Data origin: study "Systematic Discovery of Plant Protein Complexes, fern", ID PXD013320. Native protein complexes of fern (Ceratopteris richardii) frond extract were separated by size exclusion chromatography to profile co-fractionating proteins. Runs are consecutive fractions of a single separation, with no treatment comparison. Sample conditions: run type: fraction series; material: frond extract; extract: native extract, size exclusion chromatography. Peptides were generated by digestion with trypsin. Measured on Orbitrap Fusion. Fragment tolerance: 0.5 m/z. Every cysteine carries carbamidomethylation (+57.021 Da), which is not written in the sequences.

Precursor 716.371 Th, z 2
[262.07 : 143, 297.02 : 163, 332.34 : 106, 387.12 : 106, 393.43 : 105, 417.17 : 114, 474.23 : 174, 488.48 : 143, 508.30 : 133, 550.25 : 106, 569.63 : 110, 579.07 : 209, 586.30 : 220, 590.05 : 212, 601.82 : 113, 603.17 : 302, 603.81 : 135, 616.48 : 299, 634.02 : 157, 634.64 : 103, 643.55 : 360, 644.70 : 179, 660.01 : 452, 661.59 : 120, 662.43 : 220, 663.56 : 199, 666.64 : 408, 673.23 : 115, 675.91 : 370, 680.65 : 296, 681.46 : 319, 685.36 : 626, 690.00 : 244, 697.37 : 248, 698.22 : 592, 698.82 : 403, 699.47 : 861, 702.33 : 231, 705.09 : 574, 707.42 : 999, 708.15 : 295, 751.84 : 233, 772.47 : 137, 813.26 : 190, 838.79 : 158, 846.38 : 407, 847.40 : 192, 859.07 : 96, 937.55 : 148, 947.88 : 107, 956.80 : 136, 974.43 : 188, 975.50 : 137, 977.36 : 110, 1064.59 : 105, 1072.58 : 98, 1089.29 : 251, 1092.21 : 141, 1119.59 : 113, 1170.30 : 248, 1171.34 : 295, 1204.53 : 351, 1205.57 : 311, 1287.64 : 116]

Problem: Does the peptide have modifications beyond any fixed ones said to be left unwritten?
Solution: Negative.

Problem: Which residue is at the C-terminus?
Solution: Lysine [K].

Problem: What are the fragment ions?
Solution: 707.42 -> p-H2O(2+) | 660.01 -> y6 | 666.64 -> y12(2+) | 846.38 -> y8 | 1204.53 -> y11 | 1205.57 -> y11 M+1 | 603.17 -> y5 | 1089.29 -> y10 | 1170.30 -> b11 | 586.30 -> b5 | 847.40 -> y8 M+1 | 974.43 -> y9 | 474.23 -> y4 | 262.07 -> y2 | 975.50 -> y9 M+1

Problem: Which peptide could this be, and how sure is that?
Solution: VKDDKGEGELVDK [confident]

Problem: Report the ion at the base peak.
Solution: Assignment for m/z 707.42: p-H2O(2+), i.e. the whole peptide after loss of water.

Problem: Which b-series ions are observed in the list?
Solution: b5 and b11.